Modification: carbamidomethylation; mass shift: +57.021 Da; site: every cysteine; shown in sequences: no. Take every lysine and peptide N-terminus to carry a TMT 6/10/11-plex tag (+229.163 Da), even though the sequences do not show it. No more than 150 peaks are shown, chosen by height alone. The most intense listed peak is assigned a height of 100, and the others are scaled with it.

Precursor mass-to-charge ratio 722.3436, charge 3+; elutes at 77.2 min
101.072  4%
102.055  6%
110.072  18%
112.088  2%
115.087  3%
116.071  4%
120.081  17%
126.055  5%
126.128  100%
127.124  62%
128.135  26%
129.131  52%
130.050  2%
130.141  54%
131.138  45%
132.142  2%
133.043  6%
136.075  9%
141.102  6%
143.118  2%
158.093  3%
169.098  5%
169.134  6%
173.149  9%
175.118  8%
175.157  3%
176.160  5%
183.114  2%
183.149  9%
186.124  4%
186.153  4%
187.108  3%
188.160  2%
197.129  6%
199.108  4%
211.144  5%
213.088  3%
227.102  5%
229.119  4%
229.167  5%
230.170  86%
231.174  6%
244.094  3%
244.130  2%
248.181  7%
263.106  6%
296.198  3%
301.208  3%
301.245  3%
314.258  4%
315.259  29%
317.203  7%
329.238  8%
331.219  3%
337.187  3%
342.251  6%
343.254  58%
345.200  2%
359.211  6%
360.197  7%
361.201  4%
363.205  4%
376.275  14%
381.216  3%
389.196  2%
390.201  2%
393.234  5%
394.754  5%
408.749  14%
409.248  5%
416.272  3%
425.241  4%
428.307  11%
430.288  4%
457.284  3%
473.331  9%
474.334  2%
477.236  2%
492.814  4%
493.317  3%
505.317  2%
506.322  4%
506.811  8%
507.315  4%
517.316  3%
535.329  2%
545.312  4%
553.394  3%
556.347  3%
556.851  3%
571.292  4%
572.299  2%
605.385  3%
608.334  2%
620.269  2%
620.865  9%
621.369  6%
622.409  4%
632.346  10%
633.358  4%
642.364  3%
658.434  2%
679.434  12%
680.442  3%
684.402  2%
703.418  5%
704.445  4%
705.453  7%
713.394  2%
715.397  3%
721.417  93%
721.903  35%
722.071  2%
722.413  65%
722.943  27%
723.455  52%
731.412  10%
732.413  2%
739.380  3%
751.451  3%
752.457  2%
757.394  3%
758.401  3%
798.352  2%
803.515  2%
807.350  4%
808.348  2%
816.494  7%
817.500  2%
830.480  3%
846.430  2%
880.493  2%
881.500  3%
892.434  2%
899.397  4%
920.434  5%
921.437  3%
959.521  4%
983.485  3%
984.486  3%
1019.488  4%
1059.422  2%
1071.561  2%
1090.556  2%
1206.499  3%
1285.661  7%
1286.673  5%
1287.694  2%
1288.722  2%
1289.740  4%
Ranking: {"SIDSVVEFCTEENHNR": 0.75}
Ion assignments: imm E 102.055; imm H 110.072; imm R-NH3 112.088; imm F 120.081; reporter ion 126.128; reporter ion 127.124; reporter ion 128.135; reporter ion 129.131; reporter ion 130.141; reporter ion 131.138; reporter ion isotope 132.142; imm C(cam) 133.043; y1-NH3 158.093; y1 175.118; tag ion 230.170; tag ion isotope 231.174; b1 317.203; b2 430.288; a3 517.316; b3 545.312; b4 632.346; a5 703.418; b5-H2O 713.394; b5 731.412; b5 isotope 732.413; y6 798.352; b6 830.480; y7 899.397; b7 959.521; y8 1059.422; y9 1206.499

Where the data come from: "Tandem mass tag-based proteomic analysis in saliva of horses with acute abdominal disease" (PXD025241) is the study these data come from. Biological source: Equus caballus. The study asks how the salivary proteome of horses changes with acute abdominal disease, to find possible biomarkers. Saliva from diseased horses and healthy horses was labelled with TMT 6-plex and run in multiplexed sets, each containing a pooled internal standard. The sample was digested using trypsin. The instrument used was Q Exactive Plus.